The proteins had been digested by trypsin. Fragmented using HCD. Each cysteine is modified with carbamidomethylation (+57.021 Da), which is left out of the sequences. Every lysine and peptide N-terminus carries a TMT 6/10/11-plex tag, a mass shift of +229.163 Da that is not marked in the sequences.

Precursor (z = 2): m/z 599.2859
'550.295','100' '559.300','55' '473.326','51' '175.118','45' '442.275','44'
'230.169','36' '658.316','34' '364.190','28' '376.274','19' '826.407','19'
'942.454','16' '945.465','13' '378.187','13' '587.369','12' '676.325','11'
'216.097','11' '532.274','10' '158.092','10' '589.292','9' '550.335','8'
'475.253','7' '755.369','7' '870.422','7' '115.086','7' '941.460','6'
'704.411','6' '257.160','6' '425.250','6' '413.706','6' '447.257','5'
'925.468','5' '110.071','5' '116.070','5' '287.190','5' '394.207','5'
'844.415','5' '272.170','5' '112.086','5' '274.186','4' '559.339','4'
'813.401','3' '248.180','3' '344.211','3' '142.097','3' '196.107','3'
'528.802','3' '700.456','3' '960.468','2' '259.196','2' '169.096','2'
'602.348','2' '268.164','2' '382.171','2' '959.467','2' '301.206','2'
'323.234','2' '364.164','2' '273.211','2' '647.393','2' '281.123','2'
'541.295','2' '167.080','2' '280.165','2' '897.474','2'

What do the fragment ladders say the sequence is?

The precursor sits at m/z 599.2859 with charge 2+, so the neutral mass is 1196.557 Da.

In the y series, reading runs from the C-terminus and begins at water plus a proton (19.018):
y1 175.118: +156.100 = R
y2 274.186: +99.068 = V
y4 442.275: +168.089 = possibly A + P
How far from the last y ion to MH+? 755.29 = unidentified residues

b series, read from the N-terminus, starting from a proton (1.007):
b1 287.190: +286.183 = G with the terminal +229.16
b2 344.211: +57.021 = G
b3 475.253: +131.042 = M
b4 532.274: +57.021 = G
b5 589.292: +57.018 = G

From b 589.292, y 442.275 and the neutral mass: 167.00 = S(+79.97)

The steps fix GGMGGS[+79.9663]<gap 168.089>VR, where a mass stands for residues that they leave open.

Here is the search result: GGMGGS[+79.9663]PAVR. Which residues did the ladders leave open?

Gap 168.089 -> PA (168.090)
The peptide's calculated mass is 1196.558 Da.

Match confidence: firm, 99%
Marked peaks:
112.086 → Imm-R-NH3
158.092 → y_1-NH3+
169.096 → PA internal
175.118 → y_1+
230.169 → whole tag
257.160 → y_2-NH3+
259.196 → a_1+
268.164 → PAV internal
274.186 → y_2+
287.190 → b_1+
344.211 → b_2+
425.250 → y_4-NH3+
442.275 → y_4+
447.257 → a_3+
475.253 → b_3+
532.274 → b_4+
550.295 → precursor-H3PO4++
589.292 → b_5+
658.316 → b_6-H3PO4+
755.369 → b_7-H3PO4+
813.401 → y_9-H3PO4+
826.407 → b_8-H3PO4+
925.468 → b_9-H3PO4+